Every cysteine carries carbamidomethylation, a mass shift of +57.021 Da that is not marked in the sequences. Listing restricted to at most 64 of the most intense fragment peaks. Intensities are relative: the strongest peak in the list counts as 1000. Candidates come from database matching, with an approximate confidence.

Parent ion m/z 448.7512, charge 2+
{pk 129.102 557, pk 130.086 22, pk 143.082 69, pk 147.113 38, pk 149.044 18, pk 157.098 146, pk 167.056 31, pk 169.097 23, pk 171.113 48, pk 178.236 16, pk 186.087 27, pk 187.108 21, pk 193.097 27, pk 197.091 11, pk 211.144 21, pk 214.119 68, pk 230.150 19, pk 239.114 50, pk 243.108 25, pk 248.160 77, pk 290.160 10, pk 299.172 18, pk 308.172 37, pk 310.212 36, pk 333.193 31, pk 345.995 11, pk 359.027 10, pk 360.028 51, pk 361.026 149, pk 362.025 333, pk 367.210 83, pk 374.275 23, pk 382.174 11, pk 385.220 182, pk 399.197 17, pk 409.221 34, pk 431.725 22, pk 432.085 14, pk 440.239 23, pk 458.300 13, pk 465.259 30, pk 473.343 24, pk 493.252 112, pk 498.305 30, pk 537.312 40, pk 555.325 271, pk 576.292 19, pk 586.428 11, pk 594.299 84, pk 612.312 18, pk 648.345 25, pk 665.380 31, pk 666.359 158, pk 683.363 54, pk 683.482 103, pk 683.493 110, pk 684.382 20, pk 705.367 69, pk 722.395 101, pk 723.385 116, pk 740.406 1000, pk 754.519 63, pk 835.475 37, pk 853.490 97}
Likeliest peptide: (+43.01)-IGQGIHTK
Confidence in the match: 85%
Runners-up: anything else (prob. 15%)
Mods: carbamylation on the N-terminus
Mass error: +0.3 ppm
Matched intensity: 65%
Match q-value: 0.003
Residues the ladder does not order: none
Peak labels: 740.41 -> y7, 129.10 -> a1, 555.33 -> y5, 385.22 -> y3, 666.36 -> y6-NH3, 157.10 -> b1, 723.39 -> y7-NH3, 722.40 -> y7-H2O, 367.21 -> y3-H2O, 248.16 -> y2, 214.12 -> b2, 239.11 -> int HT, 171.11 -> int GI, 537.31 -> y5-H2O, 147.11 -> y1, 308.17 -> int GIH, 409.22 -> int GIHT, 665.38 -> y6-H2O, 333.19 -> y6-H2O++, 498.31 -> y4, 186.09 -> int GQ, 243.11 -> int GQG, 440.24 -> precursor-NH3++, 130.09 -> y1-NH3, 230.15 -> y2-H2O, 299.17 -> int QGI, 399.20 -> b4, 382.17 -> b4-NH3

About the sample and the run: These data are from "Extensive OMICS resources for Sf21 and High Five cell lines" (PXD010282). The study's record names Spodoptera frugiperda and Trichoplusia ni. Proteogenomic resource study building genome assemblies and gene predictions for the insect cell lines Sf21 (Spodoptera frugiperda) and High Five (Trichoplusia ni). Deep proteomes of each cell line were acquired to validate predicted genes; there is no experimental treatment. Conditions of this sample: strain: High Five; material: cells; extract: tryptic peptides, high pH reversed-phase prefractionated; method: MaxQuant Andromeda peak list, HCD FTMS. The sample was digested using trypsin. Note that fragments of known charge are reported as if singly charged.